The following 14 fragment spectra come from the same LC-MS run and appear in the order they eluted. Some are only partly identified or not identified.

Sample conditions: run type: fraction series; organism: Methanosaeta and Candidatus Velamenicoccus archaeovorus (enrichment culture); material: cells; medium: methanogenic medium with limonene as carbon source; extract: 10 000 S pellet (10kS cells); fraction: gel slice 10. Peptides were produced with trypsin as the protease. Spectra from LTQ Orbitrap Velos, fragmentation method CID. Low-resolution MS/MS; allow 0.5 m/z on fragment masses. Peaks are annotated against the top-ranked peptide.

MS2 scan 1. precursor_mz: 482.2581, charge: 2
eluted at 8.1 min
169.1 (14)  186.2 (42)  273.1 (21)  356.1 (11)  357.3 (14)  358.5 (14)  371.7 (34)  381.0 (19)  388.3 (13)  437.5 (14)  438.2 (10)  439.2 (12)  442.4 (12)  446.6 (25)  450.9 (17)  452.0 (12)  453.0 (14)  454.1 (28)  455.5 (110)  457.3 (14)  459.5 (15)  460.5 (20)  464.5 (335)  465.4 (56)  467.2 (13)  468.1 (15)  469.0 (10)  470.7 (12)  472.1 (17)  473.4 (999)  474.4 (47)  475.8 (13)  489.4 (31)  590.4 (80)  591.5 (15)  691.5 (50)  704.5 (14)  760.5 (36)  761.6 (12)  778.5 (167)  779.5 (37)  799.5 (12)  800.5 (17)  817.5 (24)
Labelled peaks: no assignments
Candidate: no reliable match
Observed mass: 962.502 Da

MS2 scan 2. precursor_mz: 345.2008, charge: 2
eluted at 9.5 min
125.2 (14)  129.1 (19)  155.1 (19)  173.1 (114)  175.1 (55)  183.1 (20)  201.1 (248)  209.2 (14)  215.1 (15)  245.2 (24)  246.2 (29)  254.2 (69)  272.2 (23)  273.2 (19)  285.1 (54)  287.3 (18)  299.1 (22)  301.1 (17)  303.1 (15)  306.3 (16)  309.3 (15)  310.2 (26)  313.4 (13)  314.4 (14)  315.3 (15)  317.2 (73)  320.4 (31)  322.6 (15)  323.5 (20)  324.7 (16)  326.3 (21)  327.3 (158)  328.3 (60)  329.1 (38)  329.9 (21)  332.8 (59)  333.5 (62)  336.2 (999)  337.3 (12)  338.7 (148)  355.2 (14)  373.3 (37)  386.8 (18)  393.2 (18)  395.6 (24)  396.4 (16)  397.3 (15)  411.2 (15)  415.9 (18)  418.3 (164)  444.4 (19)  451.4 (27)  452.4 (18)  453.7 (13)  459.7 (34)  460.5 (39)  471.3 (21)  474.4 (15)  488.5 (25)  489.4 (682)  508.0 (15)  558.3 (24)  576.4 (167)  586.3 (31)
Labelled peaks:
* 173.1 = a2+
* 175.1 = y1+
* 183.1 = b2-H2O+
* 201.1 = b2+
* 245.2 = y5++
* 246.2 = y2+
* 254.2 = b3-H2O+
* 272.2 = b3+
* 317.2 = y3+
* 336.2 = precursor-H2O++
* 373.3 = b4+
* 418.3 = y4+
* 471.3 = y5-H2O+
* 489.4 = y5+
* 558.3 = y6-H2O+
* 576.4 = y6+
Candidate: LSATAAR (fairly confident, 90%)
Modified residues: none | Observed mass: 688.387 Da

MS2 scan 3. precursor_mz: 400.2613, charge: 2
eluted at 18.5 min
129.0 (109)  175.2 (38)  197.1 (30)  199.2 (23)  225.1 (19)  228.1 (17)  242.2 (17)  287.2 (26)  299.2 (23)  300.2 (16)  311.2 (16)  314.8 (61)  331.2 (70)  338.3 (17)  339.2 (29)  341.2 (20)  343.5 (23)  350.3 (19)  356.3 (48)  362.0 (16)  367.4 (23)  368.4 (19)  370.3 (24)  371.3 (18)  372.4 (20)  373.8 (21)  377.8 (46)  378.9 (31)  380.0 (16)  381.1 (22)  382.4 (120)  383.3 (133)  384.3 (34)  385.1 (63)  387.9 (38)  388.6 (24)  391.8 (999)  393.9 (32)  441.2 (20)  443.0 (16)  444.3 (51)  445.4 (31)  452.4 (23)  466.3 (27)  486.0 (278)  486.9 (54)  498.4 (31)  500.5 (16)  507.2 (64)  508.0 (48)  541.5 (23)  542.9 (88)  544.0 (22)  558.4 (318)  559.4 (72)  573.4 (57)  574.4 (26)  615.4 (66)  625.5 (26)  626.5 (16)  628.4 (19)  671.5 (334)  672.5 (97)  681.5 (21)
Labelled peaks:
* 175.2 = y1+
* 331.2 = y3+
* 339.2 = b3-NH3+
* 356.3 = b3+
* 444.3 = y4+
* 452.4 = b4-NH3+
* 558.4 = y5+
* 559.4 = y5+ iso1
* 625.5 = b6+
* 671.5 = y6+
* 672.5 = y6+ iso1
Candidate: KLNLGVR (fairly confident, 85%); alternatively something else (doubtful, 15%)
Modified residues: none | Observed mass: 798.508 Da

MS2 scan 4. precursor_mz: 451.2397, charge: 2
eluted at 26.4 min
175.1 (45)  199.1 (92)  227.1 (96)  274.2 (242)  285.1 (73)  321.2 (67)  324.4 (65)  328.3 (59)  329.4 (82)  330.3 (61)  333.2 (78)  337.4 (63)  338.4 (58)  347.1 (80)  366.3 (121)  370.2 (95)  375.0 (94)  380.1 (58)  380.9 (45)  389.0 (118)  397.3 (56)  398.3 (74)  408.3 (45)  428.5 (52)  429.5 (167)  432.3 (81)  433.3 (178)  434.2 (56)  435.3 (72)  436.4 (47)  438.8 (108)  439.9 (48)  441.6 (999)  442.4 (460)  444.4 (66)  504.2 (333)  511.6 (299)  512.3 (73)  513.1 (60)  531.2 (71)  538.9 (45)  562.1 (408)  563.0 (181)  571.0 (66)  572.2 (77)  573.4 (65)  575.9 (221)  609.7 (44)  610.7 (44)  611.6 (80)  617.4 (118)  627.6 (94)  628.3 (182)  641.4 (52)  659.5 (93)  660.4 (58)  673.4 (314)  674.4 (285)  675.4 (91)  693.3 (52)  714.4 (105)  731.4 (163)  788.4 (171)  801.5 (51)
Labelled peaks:
* 175.1 = y1+
* 274.2 = y2+
* 285.1 = b3+
* 366.3 = y6++
* 370.2 = a4+
* 398.3 = b4+
* 504.2 = y4+
* 617.4 = y5+
* 628.3 = b6+
* 731.4 = y6+
* 788.4 = y7+
Candidate: IGNIDDVR (confident, 98%)
Modified residues: none | Observed mass: 900.465 Da

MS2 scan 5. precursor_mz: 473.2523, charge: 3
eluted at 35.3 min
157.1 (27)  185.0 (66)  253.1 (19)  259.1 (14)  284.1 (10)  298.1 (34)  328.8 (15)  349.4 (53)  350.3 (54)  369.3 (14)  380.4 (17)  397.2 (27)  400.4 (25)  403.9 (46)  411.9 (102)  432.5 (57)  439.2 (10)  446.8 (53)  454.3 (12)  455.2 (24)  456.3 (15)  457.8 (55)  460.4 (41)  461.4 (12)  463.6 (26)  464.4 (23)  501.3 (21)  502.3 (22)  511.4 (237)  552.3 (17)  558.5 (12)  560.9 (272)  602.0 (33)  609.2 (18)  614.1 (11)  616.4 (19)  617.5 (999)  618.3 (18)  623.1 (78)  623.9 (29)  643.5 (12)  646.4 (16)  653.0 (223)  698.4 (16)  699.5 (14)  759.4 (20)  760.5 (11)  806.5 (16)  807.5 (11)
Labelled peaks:
* 185.0 = b2+
* 298.1 = b3+
* 397.2 = b4+
* 411.9 = y10+++
* 446.8 = y7++
* 502.3 = y8-H2O++
* 511.4 = y8++
* 560.9 = y9++
* 617.5 = y10++
* 653.0 = y11++
Candidate: IALVEYPDGERR (confident, 98%)
Modified residues: none | Observed mass: 1416.735 Da

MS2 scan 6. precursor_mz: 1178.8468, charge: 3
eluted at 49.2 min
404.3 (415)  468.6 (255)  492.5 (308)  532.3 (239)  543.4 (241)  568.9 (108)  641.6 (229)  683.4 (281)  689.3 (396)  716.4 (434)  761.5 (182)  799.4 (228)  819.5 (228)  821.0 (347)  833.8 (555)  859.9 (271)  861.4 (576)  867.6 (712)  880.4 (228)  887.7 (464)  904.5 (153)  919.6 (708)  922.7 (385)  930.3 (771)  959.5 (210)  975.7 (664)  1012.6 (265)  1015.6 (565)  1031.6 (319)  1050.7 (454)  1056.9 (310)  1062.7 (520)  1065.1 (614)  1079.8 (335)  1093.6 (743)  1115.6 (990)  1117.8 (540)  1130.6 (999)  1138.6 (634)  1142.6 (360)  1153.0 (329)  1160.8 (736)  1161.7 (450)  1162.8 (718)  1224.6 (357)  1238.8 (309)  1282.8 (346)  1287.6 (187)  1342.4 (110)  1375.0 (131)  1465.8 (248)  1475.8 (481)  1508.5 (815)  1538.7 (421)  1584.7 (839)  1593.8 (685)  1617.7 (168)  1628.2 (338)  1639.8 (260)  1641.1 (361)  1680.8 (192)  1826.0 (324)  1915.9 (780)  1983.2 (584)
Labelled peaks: no assignments
Candidate: not identified
Observed mass: 3533.519 Da

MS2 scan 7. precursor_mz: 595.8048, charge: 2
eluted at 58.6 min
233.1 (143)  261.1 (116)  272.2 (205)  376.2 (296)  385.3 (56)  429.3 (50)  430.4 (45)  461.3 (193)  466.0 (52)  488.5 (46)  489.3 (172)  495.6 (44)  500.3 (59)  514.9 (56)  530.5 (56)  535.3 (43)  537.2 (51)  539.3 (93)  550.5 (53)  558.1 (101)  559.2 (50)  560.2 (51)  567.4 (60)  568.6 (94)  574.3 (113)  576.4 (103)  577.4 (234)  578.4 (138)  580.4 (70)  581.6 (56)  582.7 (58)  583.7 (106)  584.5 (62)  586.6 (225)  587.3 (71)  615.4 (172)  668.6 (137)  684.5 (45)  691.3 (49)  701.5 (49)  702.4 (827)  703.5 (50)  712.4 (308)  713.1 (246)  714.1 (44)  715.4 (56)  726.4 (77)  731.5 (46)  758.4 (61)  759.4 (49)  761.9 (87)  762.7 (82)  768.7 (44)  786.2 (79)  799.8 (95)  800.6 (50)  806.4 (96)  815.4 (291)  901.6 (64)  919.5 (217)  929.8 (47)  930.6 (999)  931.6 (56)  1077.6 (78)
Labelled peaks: no assignments
Candidate: not identified
Observed mass: 1189.595 Da

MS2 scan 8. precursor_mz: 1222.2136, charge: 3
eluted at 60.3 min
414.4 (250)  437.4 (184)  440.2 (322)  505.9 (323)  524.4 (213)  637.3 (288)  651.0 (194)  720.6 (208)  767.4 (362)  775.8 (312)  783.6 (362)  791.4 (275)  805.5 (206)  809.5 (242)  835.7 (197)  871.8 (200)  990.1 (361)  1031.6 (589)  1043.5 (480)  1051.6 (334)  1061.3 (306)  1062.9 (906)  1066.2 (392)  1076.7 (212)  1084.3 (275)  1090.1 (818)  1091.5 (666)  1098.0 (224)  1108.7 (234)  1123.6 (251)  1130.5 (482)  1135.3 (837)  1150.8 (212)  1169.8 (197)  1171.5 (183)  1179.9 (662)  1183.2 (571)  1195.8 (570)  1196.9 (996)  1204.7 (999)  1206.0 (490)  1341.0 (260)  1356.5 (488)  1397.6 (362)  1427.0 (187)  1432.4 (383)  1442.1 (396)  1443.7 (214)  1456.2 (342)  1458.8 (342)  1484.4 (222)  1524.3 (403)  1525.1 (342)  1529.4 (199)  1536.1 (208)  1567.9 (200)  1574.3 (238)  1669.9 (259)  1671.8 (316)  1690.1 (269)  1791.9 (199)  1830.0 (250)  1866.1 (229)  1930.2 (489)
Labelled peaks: no assignments
Candidate: no reliable match
Observed mass: 3663.619 Da

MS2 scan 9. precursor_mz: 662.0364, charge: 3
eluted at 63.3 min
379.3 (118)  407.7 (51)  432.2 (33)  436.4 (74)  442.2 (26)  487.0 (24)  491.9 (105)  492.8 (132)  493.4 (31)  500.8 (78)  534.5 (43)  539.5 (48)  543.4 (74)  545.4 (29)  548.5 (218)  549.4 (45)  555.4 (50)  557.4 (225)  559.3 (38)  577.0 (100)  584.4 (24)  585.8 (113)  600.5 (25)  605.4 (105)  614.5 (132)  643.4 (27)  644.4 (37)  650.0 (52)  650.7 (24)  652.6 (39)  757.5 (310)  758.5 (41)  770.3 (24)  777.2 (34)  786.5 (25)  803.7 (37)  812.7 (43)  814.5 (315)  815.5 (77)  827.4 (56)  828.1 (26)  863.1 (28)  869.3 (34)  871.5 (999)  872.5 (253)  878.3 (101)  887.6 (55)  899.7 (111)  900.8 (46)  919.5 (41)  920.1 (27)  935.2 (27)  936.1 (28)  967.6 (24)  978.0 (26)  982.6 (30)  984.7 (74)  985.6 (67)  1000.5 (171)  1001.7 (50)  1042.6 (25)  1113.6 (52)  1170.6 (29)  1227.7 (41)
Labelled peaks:
* 379.3 = b7++
* 491.9 = y10-H2O++
* 492.8 = b9++
* 500.8 = y10++
* 548.5 = y11-H2O++
* 557.4 = y11++
* 614.5 = y12++
* 757.5 = b7+
* 758.5 = b7+ iso1
* 871.5 = b8+
* 872.5 = b8+ iso1
* 887.6 = y9+
* 984.7 = b9+
* 1000.5 = y10+
* 1001.7 = y10+ iso1
* 1113.6 = y11+
* 1227.7 = y12+
Candidate: AIDMARVNLLIADDVGLGK (fairly confident, 85%); alternatively something else (doubtful, 15%)
Modified residues: none | Observed mass: 1983.087 Da

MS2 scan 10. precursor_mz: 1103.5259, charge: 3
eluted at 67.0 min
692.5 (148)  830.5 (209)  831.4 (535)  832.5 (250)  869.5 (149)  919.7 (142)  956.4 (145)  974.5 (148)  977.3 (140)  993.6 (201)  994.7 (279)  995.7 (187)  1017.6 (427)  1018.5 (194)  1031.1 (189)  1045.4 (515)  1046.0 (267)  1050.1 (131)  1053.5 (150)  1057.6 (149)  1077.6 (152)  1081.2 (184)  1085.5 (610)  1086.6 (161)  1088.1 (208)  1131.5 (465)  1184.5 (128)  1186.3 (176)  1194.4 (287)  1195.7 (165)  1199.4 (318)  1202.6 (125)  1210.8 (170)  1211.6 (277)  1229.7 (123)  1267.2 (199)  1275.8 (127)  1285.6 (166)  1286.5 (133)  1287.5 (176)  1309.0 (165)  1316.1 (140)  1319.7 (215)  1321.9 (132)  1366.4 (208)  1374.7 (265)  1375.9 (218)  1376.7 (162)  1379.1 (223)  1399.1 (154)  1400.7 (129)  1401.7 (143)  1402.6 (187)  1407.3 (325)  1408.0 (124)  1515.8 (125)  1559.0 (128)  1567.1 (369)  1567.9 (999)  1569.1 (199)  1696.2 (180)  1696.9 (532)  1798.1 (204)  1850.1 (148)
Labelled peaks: no assignments
Candidate: no confident match
Observed mass: 3307.556 Da

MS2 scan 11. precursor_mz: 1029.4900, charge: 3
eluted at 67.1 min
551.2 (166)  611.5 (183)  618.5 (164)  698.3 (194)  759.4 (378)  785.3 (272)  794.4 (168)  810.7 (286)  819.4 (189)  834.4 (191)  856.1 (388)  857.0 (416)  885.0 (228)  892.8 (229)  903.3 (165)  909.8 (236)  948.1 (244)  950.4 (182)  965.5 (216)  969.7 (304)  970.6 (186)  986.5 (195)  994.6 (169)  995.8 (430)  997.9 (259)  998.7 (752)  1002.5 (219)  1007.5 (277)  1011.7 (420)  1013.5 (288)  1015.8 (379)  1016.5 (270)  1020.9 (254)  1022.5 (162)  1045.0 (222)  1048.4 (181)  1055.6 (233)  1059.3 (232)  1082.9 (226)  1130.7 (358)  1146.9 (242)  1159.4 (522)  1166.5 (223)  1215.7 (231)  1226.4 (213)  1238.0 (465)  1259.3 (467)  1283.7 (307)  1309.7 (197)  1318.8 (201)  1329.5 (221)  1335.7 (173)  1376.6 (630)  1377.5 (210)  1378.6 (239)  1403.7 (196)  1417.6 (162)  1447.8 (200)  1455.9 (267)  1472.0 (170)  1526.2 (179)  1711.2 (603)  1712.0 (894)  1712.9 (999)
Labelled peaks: no assignments
Candidate: no confident match
Observed mass: 3085.448 Da

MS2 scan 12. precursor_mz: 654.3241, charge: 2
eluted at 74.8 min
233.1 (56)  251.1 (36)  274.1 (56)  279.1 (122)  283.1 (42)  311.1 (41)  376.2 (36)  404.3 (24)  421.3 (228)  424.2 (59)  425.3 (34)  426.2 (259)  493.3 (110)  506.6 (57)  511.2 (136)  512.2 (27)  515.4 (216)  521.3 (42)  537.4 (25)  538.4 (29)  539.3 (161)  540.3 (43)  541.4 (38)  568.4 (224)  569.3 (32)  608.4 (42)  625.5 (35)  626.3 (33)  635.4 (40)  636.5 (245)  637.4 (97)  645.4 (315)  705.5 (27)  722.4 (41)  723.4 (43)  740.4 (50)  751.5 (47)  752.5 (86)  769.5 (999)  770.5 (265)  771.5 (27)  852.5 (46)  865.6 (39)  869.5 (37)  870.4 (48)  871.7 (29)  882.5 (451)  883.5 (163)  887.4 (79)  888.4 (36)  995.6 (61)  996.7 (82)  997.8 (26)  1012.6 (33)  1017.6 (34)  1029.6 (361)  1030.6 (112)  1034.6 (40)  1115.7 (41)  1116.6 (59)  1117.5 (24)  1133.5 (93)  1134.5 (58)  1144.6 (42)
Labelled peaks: no assignments
Candidate: unknown
Observed mass: 1306.634 Da

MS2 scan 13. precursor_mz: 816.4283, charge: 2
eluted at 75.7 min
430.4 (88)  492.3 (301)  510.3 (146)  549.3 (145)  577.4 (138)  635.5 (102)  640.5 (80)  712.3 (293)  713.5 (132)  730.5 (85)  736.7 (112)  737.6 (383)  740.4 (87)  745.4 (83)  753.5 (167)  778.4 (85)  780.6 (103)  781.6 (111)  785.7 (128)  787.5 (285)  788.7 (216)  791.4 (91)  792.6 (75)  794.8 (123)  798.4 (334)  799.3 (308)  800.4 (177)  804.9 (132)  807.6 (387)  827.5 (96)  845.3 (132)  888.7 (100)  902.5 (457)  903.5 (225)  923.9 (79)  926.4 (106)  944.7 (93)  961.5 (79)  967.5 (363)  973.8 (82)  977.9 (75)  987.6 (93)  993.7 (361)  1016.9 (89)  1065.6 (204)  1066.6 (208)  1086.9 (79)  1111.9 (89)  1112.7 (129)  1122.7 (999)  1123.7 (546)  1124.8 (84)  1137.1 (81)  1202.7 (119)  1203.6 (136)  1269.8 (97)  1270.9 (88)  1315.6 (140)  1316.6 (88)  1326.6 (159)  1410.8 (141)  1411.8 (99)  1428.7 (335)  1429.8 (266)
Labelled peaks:
* 430.4 = y4+
* 492.3 = b5-H2O+
* 510.3 = b5+
* 549.3 = b6-H2O+
* 577.4 = y5+
* 635.5 = y11++
* 712.3 = b7-H2O+
* 713.5 = b7-H2O+ iso1
* 737.6 = y13++
* 787.5 = y7+
* 807.6 = precursor-H2O++
* 845.3 = b8+
* 902.5 = y8+
* 903.5 = y8+ iso1
* 1065.6 = y9+
* 1122.7 = y10+
* 1123.7 = y10+ iso1
* 1202.7 = b11+
* 1315.6 = b12+
* 1316.6 = b12+ iso1
* 1326.6 = y12+
* 1428.7 = b13+
* 1429.8 = b13+ iso1
Candidate: GTFGFGYDPLFLIGK (confident, 99%)
Modified residues: none | Observed mass: 1630.842 Da

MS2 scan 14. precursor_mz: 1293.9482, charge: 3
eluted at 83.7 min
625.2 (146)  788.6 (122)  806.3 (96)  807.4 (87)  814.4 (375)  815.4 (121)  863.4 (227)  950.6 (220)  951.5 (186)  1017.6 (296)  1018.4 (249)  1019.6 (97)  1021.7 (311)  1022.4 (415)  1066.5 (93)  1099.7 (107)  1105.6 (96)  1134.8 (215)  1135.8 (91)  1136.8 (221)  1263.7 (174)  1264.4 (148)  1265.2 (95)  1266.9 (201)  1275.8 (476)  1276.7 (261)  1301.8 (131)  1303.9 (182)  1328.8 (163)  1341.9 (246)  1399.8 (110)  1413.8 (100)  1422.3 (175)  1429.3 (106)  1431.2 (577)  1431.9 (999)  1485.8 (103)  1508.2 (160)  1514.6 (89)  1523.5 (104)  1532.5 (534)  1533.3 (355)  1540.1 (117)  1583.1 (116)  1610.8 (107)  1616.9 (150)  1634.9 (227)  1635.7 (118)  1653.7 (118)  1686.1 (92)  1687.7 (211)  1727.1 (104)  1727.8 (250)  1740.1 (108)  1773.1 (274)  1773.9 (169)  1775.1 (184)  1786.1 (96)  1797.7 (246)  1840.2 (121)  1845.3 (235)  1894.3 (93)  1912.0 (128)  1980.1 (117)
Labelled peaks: no assignments
Candidate: no reliable match
Observed mass: 3878.823 Da